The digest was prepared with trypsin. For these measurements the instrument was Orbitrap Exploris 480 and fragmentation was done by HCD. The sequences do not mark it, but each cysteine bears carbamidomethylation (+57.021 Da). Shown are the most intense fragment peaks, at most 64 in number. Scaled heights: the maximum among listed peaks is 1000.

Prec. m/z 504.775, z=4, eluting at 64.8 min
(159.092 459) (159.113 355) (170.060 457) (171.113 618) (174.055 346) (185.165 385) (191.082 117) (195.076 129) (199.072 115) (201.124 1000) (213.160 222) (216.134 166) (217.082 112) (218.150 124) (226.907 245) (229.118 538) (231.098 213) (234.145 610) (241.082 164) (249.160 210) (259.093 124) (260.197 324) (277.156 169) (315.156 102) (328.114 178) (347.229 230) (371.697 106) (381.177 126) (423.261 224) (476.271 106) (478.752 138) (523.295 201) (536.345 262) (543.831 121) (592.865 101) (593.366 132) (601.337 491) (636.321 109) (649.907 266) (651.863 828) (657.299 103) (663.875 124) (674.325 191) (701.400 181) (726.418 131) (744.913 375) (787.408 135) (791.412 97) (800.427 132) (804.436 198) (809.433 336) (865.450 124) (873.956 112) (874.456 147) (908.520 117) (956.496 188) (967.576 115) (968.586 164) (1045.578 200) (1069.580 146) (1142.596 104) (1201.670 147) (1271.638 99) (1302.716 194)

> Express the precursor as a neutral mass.
Subtract 1.00728 from the m/z and multiply the result by 4: 2015.071 Da.

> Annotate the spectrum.
b2 at 171.113; y2-H2O at 216.134; y2 at 234.145; y3 at 347.229; y4 at 476.271; y8++ at 523.295; y10++ at 601.337; y11++ at 651.863; y12++ at 701.400; y13++ at 744.913; y14-H2O++ at 800.427; y14++ at 809.433; y15-NH3++ at 865.450; y15++ at 873.956; y15++ isotope at 874.456; y7 at 908.520; y8 at 1045.578; y10 at 1201.670; y11 at 1302.716

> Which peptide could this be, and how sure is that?
GIVEESVTGVHRLYQ[Deamidated]LSK (99%)